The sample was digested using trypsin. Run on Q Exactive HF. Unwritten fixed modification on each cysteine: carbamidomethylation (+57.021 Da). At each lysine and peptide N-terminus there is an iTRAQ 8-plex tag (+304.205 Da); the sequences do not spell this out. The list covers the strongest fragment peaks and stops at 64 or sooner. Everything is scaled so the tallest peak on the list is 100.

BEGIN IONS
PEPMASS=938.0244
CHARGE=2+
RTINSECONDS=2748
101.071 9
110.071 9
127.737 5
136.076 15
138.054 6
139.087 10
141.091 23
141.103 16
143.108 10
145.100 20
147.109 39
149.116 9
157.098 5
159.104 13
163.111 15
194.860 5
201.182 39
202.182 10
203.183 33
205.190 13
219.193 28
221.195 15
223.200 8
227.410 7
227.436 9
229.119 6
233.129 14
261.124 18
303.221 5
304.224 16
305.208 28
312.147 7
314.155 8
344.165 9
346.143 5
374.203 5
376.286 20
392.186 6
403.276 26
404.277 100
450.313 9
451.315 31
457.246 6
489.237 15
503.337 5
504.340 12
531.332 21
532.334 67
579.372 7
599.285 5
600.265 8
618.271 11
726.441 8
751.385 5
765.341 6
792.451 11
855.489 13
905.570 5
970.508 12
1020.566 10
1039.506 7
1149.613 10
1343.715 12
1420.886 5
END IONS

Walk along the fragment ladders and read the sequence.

Precursor (2+) at m/z 938.0244: neutral mass 1874.034 Da.

y series from the C-terminal end, starting value H2O + H+ (19.018):
y1 451.315: +432.297 = K(+304.21)
y2 579.372: +128.057 = Q
y3 726.441: +147.069 = F
y4 855.489: +129.048 = E
y5 970.508: +115.019 = D
y(n) 1343.715: +373.207 = residues left unassigned
Gap between the last y ion and the whole peptide (MH+): 531.33 = a gap consistent with A + R, or L/I + N, or Q + V, after taking off the terminal +304.21

b ions read from the N-terminal end; the starting point is a proton (1.007):
b1 404.277: +403.270 = V with the terminal +304.21
b2 532.334: +128.057 = Q
b4 792.451: +260.117 = a gap consistent with L/I + M(+15.99), or P + Y
b6 1020.566: +228.115 = a gap consistent with D + L/I, or E + V
b7 1149.613: +129.047 = E
Going from the last b ion to the whole peptide (MH+ minus water): 707.42 = residues left unassigned

Given the precursor mass, the b ion at 792.451 and the y ion at 970.508 break bonds that are 113.09 apart: L/I

These singly charged ions give only part of the sequence: VQ<gap 260.117>LDEFQK. Leu and Ile weigh the same, so both are written L.

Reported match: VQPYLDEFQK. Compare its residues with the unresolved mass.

260.117: PY, 260.116 by calculation
Its calculated mass is 1874.040 Da, and the precursor gives 1874.034.

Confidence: 99%
Fragment matches:
- imm(Q), 101.071
- imm(Y), 136.076
- intact tag, 305.208
- int. PYL, 374.203
- a1+, 376.286
- b1+, 404.277
- y1+, 451.315
- a2+, 504.340
- b2+, 532.334
- y2+, 579.372
- int. PYLDE, 618.271
- y3+, 726.441
- int. PYLDEF, 765.341
- b4+, 792.451
- y4+, 855.489
- y5+, 970.508
- b6+, 1020.566
- b7+, 1149.613
- y8+, 1343.715